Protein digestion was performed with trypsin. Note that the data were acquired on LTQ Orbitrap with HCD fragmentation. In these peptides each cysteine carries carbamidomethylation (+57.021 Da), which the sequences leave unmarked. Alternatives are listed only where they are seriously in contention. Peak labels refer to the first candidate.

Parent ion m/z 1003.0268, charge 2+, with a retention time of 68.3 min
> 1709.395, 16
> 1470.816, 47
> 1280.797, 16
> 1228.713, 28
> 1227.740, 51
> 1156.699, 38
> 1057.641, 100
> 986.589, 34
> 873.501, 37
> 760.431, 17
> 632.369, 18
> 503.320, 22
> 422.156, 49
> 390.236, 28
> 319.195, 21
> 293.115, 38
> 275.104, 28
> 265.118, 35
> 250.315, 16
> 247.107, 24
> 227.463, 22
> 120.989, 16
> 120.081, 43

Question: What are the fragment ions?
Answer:
319.195 y3
390.236 y4
503.320 y5
632.369 y6
760.431 y7
873.501 y8
986.589 y9
1057.641 y10
1156.699 y11
1227.740 y12
1470.816 y14
293.115 b2
422.156 b3
275.104 b2-H2O
265.118 a2

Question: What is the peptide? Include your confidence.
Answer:
1. EYEINEAVALLQELATAK	99%